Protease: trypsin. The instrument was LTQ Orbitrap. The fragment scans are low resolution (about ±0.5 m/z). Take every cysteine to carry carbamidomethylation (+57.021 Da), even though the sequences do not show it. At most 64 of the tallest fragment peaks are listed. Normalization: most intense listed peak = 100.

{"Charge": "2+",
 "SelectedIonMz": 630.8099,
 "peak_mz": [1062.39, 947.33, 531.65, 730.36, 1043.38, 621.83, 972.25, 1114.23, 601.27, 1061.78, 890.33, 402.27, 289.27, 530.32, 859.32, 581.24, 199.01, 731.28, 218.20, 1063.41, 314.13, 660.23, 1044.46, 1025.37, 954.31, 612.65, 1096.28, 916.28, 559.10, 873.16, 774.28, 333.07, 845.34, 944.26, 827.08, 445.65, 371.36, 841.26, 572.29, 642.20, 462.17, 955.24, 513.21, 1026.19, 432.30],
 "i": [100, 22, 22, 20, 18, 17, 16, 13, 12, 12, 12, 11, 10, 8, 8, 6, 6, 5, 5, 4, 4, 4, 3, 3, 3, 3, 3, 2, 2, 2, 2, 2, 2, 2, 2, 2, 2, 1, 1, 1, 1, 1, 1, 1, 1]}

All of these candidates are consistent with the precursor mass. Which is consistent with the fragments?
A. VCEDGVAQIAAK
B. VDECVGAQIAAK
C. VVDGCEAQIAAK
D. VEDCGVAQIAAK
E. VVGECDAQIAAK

C: VVDGCEAQIAAK. b and y ions that find a matching peak: 12 for A, 12 for B, 20 for C, 12 for D and 15 for E.

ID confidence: 99%
Fragment assignments:
| m/z | ion |
|---|---|
| 199.01 | b2+ |
| 218.20 | y2+ |
| 289.27 | y3+ |
| 314.13 | b3+ |
| 402.27 | y4+ |
| 530.32 | y5+ |
| 531.65 | y10++ |
| 581.24 | y11++ |
| 601.27 | y6+ |
| 621.83 | prec-H2O++ |
| 642.20 | b6-H2O+ |
| 660.23 | b6+ |
| 730.36 | y7+ |
| 841.26 | b8-H2O+ |
| 859.32 | b8+ |
| 890.33 | y8+ |
| 947.33 | y9+ |
| 954.31 | b9-H2O+ |
| 972.25 | b9+ |
| 1025.37 | b10-H2O+ |
| 1026.19 | b10-H2O+ 13C |
| 1043.38 | b10+ |
| 1062.39 | y10+ |
| 1063.41 | y10+ 13C |
| 1096.28 | b11-H2O+ |
| 1114.23 | b11+ |